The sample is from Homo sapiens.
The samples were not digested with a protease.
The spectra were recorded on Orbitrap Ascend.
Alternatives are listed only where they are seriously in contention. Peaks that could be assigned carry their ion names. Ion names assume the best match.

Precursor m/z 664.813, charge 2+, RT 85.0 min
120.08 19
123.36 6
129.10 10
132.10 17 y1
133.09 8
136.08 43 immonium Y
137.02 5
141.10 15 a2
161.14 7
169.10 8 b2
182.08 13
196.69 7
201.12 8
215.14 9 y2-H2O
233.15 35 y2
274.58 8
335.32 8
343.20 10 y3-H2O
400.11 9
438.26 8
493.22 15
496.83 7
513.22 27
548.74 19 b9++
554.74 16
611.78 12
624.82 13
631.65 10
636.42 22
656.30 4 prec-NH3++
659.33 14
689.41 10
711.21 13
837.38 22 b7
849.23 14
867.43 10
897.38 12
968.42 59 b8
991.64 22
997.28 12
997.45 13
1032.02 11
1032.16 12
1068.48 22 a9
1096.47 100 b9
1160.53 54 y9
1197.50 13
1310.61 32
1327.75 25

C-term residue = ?
Leucine or isoleucine, L/I.

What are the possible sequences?
APYMRSMMQTL
Chance of being right: 99%

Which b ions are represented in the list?
b2, b7, b8 and b9.

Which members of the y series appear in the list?
y1, y2 and y9.